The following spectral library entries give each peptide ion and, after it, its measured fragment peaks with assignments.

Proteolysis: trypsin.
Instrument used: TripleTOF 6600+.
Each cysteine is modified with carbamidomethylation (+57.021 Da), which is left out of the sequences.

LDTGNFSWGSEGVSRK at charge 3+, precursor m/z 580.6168
120.08;2(imm F)  129.10;1(y1-H2O)  130.06;3  147.11;2(y1)  157.10;1  157.13;2  159.09;4(imm W)  183.11;13  189.08;1(int. DT-CO)  201.12;23(a2)
217.08;2(int. DT)  229.12;33(b2)  270.18;2  273.12;3(int. TGN)  274.11;1  329.19;2(y6-H2O^2)  330.16;4(b3)  343.16;1  369.18;2(b4-H2O)  381.71;2(y7^2)
383.27;1  387.19;1(b4)  390.24;4(y3)  392.19;2  420.19;2(int. TGNF)  438.20;2  472.19;1  484.20;3(b5-NH3)  489.32;2(y4)  490.19;1
501.22;1  507.22;3  529.22;1  535.21;2  546.34;12(y5)  546.78;12(y10^2)  556.30;2  575.28;2  613.32;2  614.33;2
630.29;1(b6-H2O)  648.29;2(b6)  675.38;5(y6)  683.32;1  691.33;2  706.85;1  717.32;2(b7-H2O)  735.34;1(b7)  757.36;2  762.41;6(y7)
773.29;1  776.39;3  777.39;4  796.38;1  796.86;1  805.87;1  814.88;2  819.43;5  819.43;19(y8)  859.41;1
877.43;2  903.41;1(b8-H2O)  960.42;2(b9-H2O)  1005.50;4  1005.51;11(y9)  1074.53;2(y10-H2O)  1092.54;12(y10)  1239.61;12(y11)  1239.62;3  1335.64;2(y12-H2O)
1353.65;9(y12)  1410.68;30(y13)  1493.72;3(y14-H2O)  1493.72;7  1511.72;100(y14)  1511.73;3  1608.74;15(y15-H2O)  1608.74;2  1626.75;69(y15)  1703.82;2
1721.83;28  1739.84;6(prec)
Certainty: 85%
Other possibilities: VETGNFSWGSEGVSRK, 15%

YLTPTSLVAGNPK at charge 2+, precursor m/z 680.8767
124.04;2  129.10;3  136.08;4(imm Y)  147.11;4(y1)  167.10;9  171.11;2  173.13;3  186.12;3  199.18;4  200.18;4
214.12;5  227.17;4  234.14;4  249.16;7(a2)  277.15;11(b2)  282.12;5  341.21;6  342.23;6  440.28;2  441.28;2
461.28;3  462.25;3  486.26;2(y5)  492.78;1  542.81;9(y11^2)  543.30;3  585.33;3(y6)  658.33;6  679.24;3  740.35;3
750.84;4  751.36;10  784.43;3  850.43;7  853.45;2  899.47;3  907.46;15  950.42;3  983.55;21(y10)  1014.48;10
1026.57;2  1079.60;4  1084.59;12(y11)  1088.61;4  1099.57;2(b11-H2O)  1117.59;3(b11)  1118.56;2  1127.57;2  1148.59;2  1166.64;11
1195.58;2  1196.61;2  1215.65;2  1315.69;2  1342.70;11  1360.71;100  1502.71;2  1599.79;13
Certainty: 99%